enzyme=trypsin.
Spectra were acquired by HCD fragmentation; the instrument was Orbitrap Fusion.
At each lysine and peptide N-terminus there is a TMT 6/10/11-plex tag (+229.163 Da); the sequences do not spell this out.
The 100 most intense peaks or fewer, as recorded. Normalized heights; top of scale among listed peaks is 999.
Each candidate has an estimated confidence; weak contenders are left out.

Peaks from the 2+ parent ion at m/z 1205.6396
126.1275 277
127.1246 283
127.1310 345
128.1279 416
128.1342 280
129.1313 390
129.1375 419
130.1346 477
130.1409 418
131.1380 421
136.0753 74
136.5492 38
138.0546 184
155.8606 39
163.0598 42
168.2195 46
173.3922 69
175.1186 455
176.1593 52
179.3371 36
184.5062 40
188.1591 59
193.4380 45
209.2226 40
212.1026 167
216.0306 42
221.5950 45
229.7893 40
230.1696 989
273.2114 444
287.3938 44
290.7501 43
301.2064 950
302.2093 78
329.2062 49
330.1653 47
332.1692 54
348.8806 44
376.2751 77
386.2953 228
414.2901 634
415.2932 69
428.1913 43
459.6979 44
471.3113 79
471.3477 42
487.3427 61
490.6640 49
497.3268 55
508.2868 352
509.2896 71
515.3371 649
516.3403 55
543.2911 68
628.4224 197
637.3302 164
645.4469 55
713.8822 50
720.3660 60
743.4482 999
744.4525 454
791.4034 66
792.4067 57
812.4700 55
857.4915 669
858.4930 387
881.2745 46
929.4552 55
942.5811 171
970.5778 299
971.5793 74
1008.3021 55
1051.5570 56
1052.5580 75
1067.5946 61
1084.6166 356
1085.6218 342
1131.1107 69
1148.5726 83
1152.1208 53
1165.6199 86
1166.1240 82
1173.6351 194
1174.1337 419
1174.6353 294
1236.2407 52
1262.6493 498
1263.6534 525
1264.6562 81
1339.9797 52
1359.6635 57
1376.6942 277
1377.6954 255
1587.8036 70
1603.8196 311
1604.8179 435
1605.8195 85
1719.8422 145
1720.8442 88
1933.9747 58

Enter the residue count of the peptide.
19 amino acid residues.

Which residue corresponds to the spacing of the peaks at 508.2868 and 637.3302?
Taking the difference yields 129.0434, in agreement with glutamate (E), residue mass 129.0426.

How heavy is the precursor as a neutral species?
The value is 2409.265 Da, the product of (m/z − 1.00728) and 2.

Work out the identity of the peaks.
y1 +R = 175.1186, y4 +YAV = 508.2868, y5 +E = 637.3302, b1 +A = 301.2064, b2 +L = 414.2901, b3 +T = 515.3371, b4 +L = 628.4224, b5 +D = 743.4482, b6 +N = 857.4915, b7 +I = 970.5778, b8 +N = 1084.6166, y6-CH4SO = 720.3660, y7-CH4SO = 791.4034, y9-CH4SO = 1051.5570, y11-CH4SO = 1262.6493, y12-CH4SO = 1376.6942, y14-CH4SO = 1603.8196, b3-H2O = 497.3268, b8-NH3 = 1067.5946, a1 = 273.2114, a2 = 386.2953, a3 = 487.3427, a7 = 942.5811, precursor-CH4SO++ = 1173.6351, int(NP) = 212.1026, int(TLD) = 330.1653, int(PNFIA) = 543.2911, Imm-Y = 136.0753, whole tag = 230.1696, reporter ion = 126.1275, reporter ion = 127.1246, reporter ion = 127.1310, reporter ion = 128.1279, reporter ion = 128.1342, reporter ion = 129.1313, reporter ion = 129.1375, reporter ion = 130.1346, reporter ion = 130.1409, reporter ion = 131.1380, b1 isotope = 302.2093, b2 isotope = 415.2932, y4 isotope = 509.2896, b3 isotope = 516.3403, b5 isotope = 744.4525, y7-CH4SO isotope = 792.4067, b6 isotope = 858.4930, b7 isotope = 971.5793, b8 isotope = 1085.6218, precursor-CH4SO++ isotope = 1174.1337, precursor-CH4SO++ 2nd isotope = 1174.6353, y11-CH4SO isotope = 1263.6534, y11-CH4SO 2nd isotope = 1264.6562, y12-CH4SO isotope = 1377.6954, y14-CH4SO isotope = 1604.8179, y14-CH4SO 2nd isotope = 1605.8195

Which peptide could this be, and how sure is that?
- ALTLDNINPNFIAM[Oxidation]EYAVR - 0.99

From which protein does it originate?
alanine transaminase (Alat, Q9VYD9), residues 100 to 118.